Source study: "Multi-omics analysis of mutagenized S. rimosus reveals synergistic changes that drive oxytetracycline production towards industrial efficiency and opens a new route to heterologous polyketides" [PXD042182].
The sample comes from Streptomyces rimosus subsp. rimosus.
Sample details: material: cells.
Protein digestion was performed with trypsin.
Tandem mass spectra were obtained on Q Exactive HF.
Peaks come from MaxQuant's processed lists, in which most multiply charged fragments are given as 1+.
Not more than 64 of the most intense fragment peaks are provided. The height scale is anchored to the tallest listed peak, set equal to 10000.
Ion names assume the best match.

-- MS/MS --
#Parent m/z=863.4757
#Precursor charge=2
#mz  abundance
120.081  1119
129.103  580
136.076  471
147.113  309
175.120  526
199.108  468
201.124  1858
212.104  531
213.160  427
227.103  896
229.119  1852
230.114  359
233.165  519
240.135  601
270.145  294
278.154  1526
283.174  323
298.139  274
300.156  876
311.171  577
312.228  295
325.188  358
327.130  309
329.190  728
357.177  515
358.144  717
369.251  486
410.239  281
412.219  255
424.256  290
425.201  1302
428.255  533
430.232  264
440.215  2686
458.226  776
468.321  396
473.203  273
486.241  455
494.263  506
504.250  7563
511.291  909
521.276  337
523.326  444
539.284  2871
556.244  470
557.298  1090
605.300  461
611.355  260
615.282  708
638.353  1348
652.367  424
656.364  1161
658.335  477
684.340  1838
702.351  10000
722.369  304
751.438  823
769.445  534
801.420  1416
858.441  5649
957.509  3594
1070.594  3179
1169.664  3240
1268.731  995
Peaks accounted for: 147.113: y1 | 278.154: y2 | 504.250: y4 | 605.300: y5 | 702.351: y6 | 801.420: y7 | 858.441: y8 | 957.509: y9 | 1070.594: y10 | 1169.664: y11 | 1268.731: y12 | 229.119: b2 | 300.156: b3 | 357.177: b4 | 458.226: b5 | 557.298: b6 | 656.364: b7 | 769.445: b8 | 129.103: y1-H2O | 486.241: y4-H2O | 684.340: y6-H2O | 440.215: b5-H2O | 539.284: b6-H2O | 638.353: b7-H2O | 751.438: b8-H2O | 201.124: a2 | 430.232: a5 | 199.108: int. PT | 212.104: int. AGT-H2O | 213.160: int. VL | 227.103: int. PE | 230.114: int. AGT | 312.228: int. VVL | 358.144: int. PEM | 369.251: int. VLVG | 425.201: int. PTPE | 556.244: int. PTPEM
Sequences that fit:
* DLAGTVVLVGVPTPEMK (confidence 0.99)
PTMs: none
Calculated monoisotopic mass: 1724.9383 Da
Precursor error: -0.8 ppm
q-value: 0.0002
Protein match: S-(Hydroxymethyl)mycothiol dehydrogenase (SRIMR7_27450, A0ABY3Z6Y7)
Residues: 270-286
Measured neutral mass: 1724.937 Da